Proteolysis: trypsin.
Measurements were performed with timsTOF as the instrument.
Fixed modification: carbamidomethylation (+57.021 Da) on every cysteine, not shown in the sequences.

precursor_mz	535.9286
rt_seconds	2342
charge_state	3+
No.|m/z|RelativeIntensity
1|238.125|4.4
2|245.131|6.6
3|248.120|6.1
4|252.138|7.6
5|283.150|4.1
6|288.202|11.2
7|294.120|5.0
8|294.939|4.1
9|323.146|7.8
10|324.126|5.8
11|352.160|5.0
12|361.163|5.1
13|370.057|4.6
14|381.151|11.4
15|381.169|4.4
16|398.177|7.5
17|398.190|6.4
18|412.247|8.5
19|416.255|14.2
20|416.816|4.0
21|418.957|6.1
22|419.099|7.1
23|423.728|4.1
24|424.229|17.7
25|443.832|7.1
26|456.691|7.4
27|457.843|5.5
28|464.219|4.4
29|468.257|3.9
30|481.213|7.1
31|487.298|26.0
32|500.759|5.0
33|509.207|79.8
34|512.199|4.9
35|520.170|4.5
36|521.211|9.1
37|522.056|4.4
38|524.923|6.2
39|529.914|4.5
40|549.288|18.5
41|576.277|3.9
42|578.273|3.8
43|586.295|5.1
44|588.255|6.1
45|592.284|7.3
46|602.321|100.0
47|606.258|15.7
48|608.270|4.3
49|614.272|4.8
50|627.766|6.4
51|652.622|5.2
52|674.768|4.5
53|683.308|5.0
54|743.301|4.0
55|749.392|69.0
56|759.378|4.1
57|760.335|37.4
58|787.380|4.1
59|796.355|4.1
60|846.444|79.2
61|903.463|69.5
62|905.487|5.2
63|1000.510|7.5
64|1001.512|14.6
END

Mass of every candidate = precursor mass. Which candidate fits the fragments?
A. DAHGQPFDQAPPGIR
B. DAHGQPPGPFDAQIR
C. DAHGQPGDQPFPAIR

DAHGQPPGPFDAQIR, option B. Matched b and y ions: 8 for A, 17 for B and 8 for C.

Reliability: firm
Explained peaks: 288.202 [y2], 323.146 [int HGQ], 324.126 [b3], 352.160 [b7^2+], 381.151 [b4], 416.255 [y3], 423.728 [y7^2+], 481.213 [a5], 487.298 [y4], 500.759 [y9^2+], 509.207 [b5], 529.914 [precursor-H2O^3+], 549.288 [y10^2+], 588.255 [b6-H2O], 602.321 [y5], 606.258 [b6], 743.301 [b8-NH3], 749.392 [y6], 760.335 [b8], 846.444 [y7], 903.463 [y8], 1000.510 [y9]